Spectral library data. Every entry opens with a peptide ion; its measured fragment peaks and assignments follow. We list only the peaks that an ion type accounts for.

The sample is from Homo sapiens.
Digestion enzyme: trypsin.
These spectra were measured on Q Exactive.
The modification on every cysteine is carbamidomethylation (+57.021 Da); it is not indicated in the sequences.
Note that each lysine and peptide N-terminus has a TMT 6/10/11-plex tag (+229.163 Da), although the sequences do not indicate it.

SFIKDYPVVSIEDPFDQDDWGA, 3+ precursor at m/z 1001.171
    102.055 2% immonium E
    120.081 6% immonium F
    159.092 39% immonium W
    185.092 1% int DP-CO
    197.129 3% int PV
    201.123 2% int SI
    213.088 3% int DP
    230.171 9% intact tag
    274.119 2% int DW-CO
    302.114 2% int DW
    315.146 5% y3-H2O
    317.203 3% b1
    360.156 14% int DPF
    464.271 2% b2
    467.811 2% b4(2+)
    475.186 3% int DPFD
    488.215 5% int PFDQ
    525.324 57% b5(2+)
    603.240 9% int PFDQD
    606.856 40% b6(2+)
    655.382 18% b7(2+)
    704.916 68% b8(2+)
    718.265 14% int PFDQDD
    754.450 62% b9(2+)
    788.960 39% b10-H2O(2+)
    797.966 44% b10(2+)
    845.504 24% b11-H2O(2+)
    854.508 10% b11(2+)
    919.030 32% b12(2+)
    967.536 12% b13-H2O(2+)
    976.543 100% b13(2+)
    1049.638 14% b5
    1212.704 10% b6
Probability: 99%